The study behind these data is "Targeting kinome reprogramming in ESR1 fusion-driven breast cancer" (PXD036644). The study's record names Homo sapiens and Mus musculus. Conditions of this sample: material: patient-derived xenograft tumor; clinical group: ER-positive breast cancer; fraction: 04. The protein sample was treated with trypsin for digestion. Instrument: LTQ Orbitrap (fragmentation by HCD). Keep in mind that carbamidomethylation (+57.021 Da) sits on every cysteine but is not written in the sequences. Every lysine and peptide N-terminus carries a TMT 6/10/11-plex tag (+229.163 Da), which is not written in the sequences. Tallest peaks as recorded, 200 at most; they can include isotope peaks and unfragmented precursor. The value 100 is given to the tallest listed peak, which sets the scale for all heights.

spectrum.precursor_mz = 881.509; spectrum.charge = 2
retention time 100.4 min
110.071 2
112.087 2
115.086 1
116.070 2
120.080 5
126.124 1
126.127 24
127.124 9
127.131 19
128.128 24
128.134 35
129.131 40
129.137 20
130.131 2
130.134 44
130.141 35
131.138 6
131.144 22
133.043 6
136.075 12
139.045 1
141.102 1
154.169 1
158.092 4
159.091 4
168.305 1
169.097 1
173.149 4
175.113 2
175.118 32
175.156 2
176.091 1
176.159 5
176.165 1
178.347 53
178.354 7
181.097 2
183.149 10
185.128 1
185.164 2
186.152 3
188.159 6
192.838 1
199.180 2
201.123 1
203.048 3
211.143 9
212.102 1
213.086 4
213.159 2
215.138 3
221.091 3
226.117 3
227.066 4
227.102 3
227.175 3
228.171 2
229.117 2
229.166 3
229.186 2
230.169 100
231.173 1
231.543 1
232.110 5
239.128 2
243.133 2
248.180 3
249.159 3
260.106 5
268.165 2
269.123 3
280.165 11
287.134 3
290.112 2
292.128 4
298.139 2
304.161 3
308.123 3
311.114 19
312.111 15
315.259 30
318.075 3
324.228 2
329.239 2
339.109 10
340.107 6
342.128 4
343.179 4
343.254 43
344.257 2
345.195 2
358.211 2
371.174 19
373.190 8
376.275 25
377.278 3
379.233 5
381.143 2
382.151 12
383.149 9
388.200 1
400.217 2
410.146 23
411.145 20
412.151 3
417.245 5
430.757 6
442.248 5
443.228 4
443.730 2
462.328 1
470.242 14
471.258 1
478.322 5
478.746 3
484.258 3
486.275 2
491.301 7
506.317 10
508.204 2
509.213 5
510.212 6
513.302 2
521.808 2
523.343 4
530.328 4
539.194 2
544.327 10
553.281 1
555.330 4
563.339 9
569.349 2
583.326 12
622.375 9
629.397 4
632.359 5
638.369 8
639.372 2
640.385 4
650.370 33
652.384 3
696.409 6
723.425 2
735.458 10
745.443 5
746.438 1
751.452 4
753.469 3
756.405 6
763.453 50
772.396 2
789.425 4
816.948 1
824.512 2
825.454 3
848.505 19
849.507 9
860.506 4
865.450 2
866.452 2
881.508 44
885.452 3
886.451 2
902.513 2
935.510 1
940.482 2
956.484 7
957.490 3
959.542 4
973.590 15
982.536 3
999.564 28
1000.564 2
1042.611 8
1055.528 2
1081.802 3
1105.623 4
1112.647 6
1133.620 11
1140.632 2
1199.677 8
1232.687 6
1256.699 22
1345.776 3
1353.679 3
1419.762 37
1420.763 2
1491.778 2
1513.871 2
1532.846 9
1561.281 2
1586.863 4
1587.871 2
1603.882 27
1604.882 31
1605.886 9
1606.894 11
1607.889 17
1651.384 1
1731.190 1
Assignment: LYGSLPLCVLLER
Est. probability: 0.99
Modified residues: only the fixed ones
Intensity explained: 58%
Bond coverage: 12 of 12
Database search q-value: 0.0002
Source protein: CAAX prenyl protease 2 (RCE1, Q9Y256)
Taxon: Homo sapiens
Order not shown by the fragments: none
Peak annotations:
230.169 → whole tag
763.453 → b5
881.508 → p^2
130.134 → reporter
343.254 → b1
129.131 → reporter
1419.762 → y12
130.141 → reporter
128.134 → reporter
650.370 → b4
175.118 → y1
315.259 → a1
999.564 → y8
128.128 → reporter
126.127 → reporter
131.144 → reporter
1256.699 → y11
129.137 → reporter
127.131 → reporter
371.174 → PLC internal
973.590 → b7
470.242 → PLCV internal
136.075 → imm. Y
583.326 → PLCVL internal
1133.620 → b8
735.458 → a5
506.317 → b2
563.339 → b3
127.124 → reporter
622.375 → a4
373.190 → LCV internal
1199.677 → y10
1112.647 → y9
133.043 → imm. C(cam)
131.138 → reporter
696.409 → PLCVLL internal
1232.687 → b9
745.443 → b5-18
632.359 → b4-18
417.245 → y3
478.322 → a2
530.328 → y4
158.092 → y1-17
629.397 → y5
860.506 → b6
1105.623 → a8
789.425 → y6
308.123 → YGS internal
982.536 → y8-17
1345.776 → b10
484.258 → LPLC internal
304.161 → y2
287.134 → y2-17
1420.763 → y12+i
112.087 → imm. R-17
400.217 → y3-17
130.131 → reporter
486.275 → LCVL internal
902.513 → y7
1000.564 → y8+i
290.112 → YGS-18 internal
344.257 → b1+i
324.228 → LPL internal
772.396 → y6-17
513.302 → y4-17
231.173 → whole tag+i
126.124 → reporter